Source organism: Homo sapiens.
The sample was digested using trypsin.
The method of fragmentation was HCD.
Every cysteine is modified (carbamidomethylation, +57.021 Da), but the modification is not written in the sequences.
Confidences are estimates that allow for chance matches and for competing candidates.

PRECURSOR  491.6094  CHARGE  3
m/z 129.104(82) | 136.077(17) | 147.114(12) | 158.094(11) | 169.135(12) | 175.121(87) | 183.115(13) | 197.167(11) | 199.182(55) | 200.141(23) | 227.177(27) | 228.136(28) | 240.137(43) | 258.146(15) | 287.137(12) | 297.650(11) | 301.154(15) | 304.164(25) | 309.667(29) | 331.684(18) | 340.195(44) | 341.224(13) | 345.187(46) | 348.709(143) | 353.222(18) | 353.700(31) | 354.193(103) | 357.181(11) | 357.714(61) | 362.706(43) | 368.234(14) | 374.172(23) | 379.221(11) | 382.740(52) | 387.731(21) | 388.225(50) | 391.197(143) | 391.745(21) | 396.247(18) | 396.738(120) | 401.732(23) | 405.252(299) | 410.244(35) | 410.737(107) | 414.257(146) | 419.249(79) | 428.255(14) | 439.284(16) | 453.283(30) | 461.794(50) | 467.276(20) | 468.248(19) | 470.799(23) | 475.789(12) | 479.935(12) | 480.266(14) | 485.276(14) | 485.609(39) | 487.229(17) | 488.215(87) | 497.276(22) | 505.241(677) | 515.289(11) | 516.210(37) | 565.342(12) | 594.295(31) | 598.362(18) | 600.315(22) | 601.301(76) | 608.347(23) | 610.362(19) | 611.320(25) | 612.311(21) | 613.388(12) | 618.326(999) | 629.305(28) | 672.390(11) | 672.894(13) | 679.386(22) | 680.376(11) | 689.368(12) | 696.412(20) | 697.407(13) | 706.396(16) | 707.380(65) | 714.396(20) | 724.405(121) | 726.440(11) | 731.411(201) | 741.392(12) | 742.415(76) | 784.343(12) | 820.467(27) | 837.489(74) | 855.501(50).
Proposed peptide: EKKENLLLNSER - 0.99
Modified residues: none
Formula: C62H109N19O22
Calculated monoisotopic mass: 1471.7995 Da
Mass error: +4.7 ppm
Matched intensity: 61%
Peak annotations: 158.094: y1-NH3; 175.121: y1; 199.182: internal-LL-CO; 200.141: internal-NL-CO; 227.177: internal-LL; 228.136: internal-NL; 240.137: b2-H2O; 258.146: b2; 287.137: y2-NH3; 301.154: y5-NH3 2+; 304.164: y2; 309.667: y5 2+; 341.224: internal-NLL; 357.181: internal-ENL; 362.706: b6-H2O 2+; 368.234: b3-H2O; 374.172: y3-NH3; 391.197: y3; 419.249: b7-H2O 2+; 428.255: b7 2+; 475.789: b8-H2O 2+; 485.276: internal-KENL; 485.609: parent-H2O 3+; 487.229: y4-H2O; 488.215: y4-NH3; 497.276: b4-H2O; 505.241: y4; 515.289: b4; 600.315: y5-H2O; 601.301: y5-NH3; 608.347: y10 2+; 611.320: b5-H2O; 612.311: b5-NH3; 618.326: y5; 672.390: y11 2+; 672.894: y11 2+ isotope; 724.405: b6-H2O; 731.411: y6; 742.415: b6; 837.489: b7-H2O; 855.501: b7